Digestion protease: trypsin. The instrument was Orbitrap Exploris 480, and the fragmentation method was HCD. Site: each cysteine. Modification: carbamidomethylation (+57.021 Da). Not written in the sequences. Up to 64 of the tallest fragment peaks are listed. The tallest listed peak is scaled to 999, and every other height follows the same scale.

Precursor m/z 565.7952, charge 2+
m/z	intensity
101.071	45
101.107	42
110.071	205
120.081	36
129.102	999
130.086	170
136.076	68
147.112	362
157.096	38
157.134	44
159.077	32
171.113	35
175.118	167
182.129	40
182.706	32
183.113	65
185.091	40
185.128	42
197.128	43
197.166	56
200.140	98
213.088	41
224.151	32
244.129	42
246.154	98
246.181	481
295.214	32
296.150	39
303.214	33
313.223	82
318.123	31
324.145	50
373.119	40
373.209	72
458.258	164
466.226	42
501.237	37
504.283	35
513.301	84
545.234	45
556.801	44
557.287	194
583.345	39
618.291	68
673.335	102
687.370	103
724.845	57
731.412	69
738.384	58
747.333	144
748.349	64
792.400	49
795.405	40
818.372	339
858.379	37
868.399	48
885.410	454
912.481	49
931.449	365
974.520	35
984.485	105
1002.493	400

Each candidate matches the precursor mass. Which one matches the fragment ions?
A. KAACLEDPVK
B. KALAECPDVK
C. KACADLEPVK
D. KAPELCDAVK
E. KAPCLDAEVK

B.

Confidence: 99%
Matched peaks:
101.107 → a1
129.102 → y1-18
130.086 → y1-17
147.112 → y1
157.134 → internal-AL-28
182.129 → b2-18
183.113 → b2-17
185.091 → internal-PD-28
185.128 → internal-AL
200.140 → b2
213.088 → internal-PD
246.181 → y2
295.214 → b3-18
313.223 → b3
373.119 → internal-CPD
458.258 → y4
466.226 → y8^2
513.301 → b5
557.287 → prec-17^2
618.291 → y5
673.335 → b6
747.333 → y6
818.372 → y7
868.399 → b8-17
885.410 → b8
931.449 → y8
984.485 → b9
1002.493 → y9